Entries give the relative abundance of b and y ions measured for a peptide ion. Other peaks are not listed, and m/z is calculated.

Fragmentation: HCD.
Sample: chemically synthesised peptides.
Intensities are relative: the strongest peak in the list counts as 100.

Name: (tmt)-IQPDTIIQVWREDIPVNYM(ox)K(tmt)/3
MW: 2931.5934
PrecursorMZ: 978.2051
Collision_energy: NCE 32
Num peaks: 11
343.254 50 b1
376.276 20 y1
471.313 60 b2
683.393 30 b4
897.524 10 b6
912.496 100 b13^2+
969.038 30 b14^2+
996.539 20 y6
1109.623 10 y7
1125.611 10 y16^2+
1231.651 10 y18^2+

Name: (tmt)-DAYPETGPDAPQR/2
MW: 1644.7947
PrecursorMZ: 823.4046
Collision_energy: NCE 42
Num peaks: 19
175.119 24 y1
303.178 2 y2
345.197 58 b1
400.230 16 y3
416.234 56 b2
471.267 100 y4
579.298 36 b3
676.350 2 b4
683.347 2 y6
740.369 4 y7
805.393 7 b5
841.416 7 y8
906.441 3 b6
963.462 3 b7
970.459 1 y9
1067.512 11 y10
1175.542 5 b9
1230.575 2 y11
1301.612 5 y12

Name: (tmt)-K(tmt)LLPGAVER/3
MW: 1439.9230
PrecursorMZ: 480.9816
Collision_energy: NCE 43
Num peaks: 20
175.119 87 y1
294.218 100 b1^2+
304.162 5 y2
314.674 6 y6^2+
350.760 71 b2^2+
403.230 2 y3
407.302 40 b3^2+
455.828 2 b4^2+
474.267 3 y4
484.339 33 b5^2+
519.857 15 b6^2+
531.289 10 y5
569.392 2 b7^2+
587.428 8 b1
628.341 37 y6
633.913 2 b8^2+
700.512 4 b2
741.425 5 y7
813.596 3 b3
854.509 6 y8